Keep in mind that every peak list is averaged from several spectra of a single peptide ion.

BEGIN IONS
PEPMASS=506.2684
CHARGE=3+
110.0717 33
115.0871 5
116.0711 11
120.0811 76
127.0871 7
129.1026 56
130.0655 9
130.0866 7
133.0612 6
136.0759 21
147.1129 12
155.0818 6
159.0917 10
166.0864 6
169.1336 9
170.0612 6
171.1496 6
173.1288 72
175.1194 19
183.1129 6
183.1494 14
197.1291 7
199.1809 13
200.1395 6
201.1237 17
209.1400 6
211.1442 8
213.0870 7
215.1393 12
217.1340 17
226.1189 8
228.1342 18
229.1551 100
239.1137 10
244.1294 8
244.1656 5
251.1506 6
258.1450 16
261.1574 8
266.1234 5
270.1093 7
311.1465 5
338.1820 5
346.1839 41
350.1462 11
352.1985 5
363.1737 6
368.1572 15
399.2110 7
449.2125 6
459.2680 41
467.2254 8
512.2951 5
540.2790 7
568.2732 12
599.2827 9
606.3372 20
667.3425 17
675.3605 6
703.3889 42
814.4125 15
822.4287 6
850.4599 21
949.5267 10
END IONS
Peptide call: SLETHVFPFIGNR [very strong, 99%]
Mods: none
Monoisotopic mass: 1515.7834 Da
Backbone bonds with an ion: 8 of 12
Peaks accounted for: imm. H (110.0717); imm. F (120.0811); a2 (173.1288); y1 (175.1194); b2-H2O (183.1129); b2 (201.1237); internal TH (239.1137); internal FI (261.1574); internal THV (338.1820); y3 (346.1839); internal ETH-H2O (350.1462); y6++ (352.1985); internal ETH (368.1572); y4 (459.2680); internal ETHV (467.2254); a5 (540.2790); b5 (568.2732); y5 (606.3372); b6 (667.3425); y6 (703.3889); b7 (814.4125); y7 (850.4599); y8 (949.5267)

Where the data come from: Taxonomy: Escherichia coli. Fragmentation | HCD.